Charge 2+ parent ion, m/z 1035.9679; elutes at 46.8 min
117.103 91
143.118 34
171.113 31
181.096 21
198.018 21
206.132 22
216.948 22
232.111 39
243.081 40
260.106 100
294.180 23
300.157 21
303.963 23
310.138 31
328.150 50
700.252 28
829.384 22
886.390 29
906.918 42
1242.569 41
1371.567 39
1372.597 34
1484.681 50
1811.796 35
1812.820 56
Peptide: VC(cam)PTELEDLQDNYEAFK, probable, 90%
PTMs: carbamidomethylation on C2
Calculated mass: 2069.9252 Da
Precursor error: -1.9 ppm
Matched intensity: 41%
Backbone bonds with an ion: 5 of 16
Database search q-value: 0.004
Specificity: one end was not made by the enzyme
Residues the ladder does not order: V1-C2, P3-E5, L6-E7, D8-Q10, D11-A15, F16-K17
Identified fragments:
- 294.180: y2+
- 886.390: y7+
- 1242.569: y10+
- 1484.681: y12+
- 260.106: b2+
- 829.384: b7+
- 232.111: a2+
- 310.138: int(PTE-H2O)
- 328.150: int(PTE)

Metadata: Digest: trypsin. Instrument: Q Exactive HF; fragmentation: HCD.